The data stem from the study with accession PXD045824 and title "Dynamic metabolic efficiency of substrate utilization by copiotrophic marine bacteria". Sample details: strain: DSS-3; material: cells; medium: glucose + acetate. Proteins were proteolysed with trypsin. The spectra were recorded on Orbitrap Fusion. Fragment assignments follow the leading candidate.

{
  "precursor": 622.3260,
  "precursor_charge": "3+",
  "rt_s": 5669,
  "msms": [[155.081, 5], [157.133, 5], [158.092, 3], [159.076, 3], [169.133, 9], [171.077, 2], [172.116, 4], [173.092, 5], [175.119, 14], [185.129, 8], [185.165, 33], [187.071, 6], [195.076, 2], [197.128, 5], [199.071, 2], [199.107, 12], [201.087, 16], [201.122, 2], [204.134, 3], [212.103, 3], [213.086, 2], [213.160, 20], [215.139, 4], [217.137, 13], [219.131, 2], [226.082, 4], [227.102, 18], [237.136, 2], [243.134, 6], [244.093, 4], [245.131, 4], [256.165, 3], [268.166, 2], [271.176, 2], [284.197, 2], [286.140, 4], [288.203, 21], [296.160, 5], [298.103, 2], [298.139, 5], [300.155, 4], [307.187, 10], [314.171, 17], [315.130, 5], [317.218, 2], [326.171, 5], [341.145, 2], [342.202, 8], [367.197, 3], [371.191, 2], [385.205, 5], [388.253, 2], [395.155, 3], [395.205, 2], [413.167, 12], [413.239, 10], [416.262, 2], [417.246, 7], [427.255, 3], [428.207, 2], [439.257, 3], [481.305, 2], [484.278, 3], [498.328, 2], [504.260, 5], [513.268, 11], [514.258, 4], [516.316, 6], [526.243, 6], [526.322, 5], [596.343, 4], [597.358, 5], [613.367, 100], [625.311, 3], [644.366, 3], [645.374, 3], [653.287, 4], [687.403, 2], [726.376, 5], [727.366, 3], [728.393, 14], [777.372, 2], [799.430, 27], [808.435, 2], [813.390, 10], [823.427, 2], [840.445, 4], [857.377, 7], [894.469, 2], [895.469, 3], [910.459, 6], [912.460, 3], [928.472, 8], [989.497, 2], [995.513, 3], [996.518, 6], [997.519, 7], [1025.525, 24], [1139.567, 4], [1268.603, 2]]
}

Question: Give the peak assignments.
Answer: 175.119 (y1+), 288.203 (y2+), 417.246 (y3+), 516.316 (y4+), 613.367 (y5+), 307.187 (y5++), 728.393 (y6+), 799.430 (y7+), 928.472 (y8+), 1025.525 (y9+), 513.268 (y9++), 1139.567 (y10+), 1268.603 (y11+), 213.160 (b2+), 342.202 (b3+), 413.239 (b4+), 526.322 (b5+), 597.358 (b6+), 840.445 (b8+), 158.092 (y1-NH3+), 271.176 (y2-NH3+), 596.343 (y5-NH3+), 910.459 (y8-H2O+), 504.260 (y9-H2O++), 185.165 (a2+), 498.328 (a5+), 157.133 (AL-CO internal), 159.076 (AD-CO internal), 169.133 (PV-CO internal), 173.092 (EA-CO internal), 185.129 (AL internal), 187.071 (AD internal), 197.128 (PV internal), 199.107 (PE-CO internal), 201.087 (EA internal), 212.103 (NP internal), 213.086 (DP internal), 215.139 (LE-CO internal), 226.082 (EN-H2O internal), 227.102 (PE internal), 243.134 (LE internal), 244.093 (EN internal), 256.165 (ALA internal), 296.160 (LEA-H2O internal), 298.139 (PEA internal), 314.171 (LEA internal), 315.130 (AEN internal), 326.171 (PVE internal), 341.145 (ENP internal), 385.205 (EALA internal), 413.167 (PEAD internal), 427.255 (LEAL internal), 439.257 (PVEL internal)

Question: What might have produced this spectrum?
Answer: VLEALAENPEADPVELR
Assignment confidence: very strong, 99%

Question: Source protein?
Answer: Protein translocase subunit SecA 1 (secA1, Q5LWK0, Ruegeria pomeroyi), residues 513 to 529.

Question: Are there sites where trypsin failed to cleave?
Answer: No missed sites.

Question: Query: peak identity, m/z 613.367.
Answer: That peak, m/z 613.367, is y5+: the last 5 residues (PVELR), charge 1+.

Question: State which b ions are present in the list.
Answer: b2, b3, b4, b5, b6 and b8.